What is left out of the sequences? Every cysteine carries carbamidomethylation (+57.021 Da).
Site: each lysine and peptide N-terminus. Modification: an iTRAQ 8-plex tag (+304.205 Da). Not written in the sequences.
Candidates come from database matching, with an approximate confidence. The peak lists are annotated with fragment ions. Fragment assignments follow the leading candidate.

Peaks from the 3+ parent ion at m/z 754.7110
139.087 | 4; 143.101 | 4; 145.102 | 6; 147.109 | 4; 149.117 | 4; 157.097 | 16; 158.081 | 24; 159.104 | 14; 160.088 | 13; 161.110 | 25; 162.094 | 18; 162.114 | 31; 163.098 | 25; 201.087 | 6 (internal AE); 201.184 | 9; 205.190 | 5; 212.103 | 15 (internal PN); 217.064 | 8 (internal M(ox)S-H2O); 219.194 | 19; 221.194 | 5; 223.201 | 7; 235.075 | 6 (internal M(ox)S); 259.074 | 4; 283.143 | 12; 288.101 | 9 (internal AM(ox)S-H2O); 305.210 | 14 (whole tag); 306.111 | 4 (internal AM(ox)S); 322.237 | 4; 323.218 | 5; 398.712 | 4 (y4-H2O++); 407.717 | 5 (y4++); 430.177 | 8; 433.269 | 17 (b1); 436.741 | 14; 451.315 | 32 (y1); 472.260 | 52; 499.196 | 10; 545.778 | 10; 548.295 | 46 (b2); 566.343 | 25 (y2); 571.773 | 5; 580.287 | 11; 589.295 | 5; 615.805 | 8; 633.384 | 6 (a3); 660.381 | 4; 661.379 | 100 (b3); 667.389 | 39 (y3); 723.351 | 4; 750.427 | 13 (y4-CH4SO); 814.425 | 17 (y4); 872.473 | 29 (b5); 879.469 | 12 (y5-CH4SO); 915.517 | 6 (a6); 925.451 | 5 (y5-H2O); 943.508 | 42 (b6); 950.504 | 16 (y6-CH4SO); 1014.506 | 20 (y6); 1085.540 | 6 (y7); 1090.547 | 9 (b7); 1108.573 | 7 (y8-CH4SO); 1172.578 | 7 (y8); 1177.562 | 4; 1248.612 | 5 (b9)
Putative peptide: QDLPNAM(ox)SAAEM(ox)TDK (99%)
Mods: oxidation on M7 and oxidation on M12
Matched intensity: 58%
Cleavages seen: 12 of 14
Protein match: ADP-ribosylation factor (Arf1, B7FR50)
Residues: 128-142
Protein's organism: Phaeodactylum tricornutum
Observed mass: 2261.111 Da
Residues whose order the peaks leave open: P4-N5, A10-E11

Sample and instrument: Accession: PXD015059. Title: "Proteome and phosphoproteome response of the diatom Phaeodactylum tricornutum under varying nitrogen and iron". The analysed material came from Phaeodactylum tricornutum. Experimental condition: material: cells. The peptides result from digestion with trypsin. Measured on LTQ Orbitrap Velos.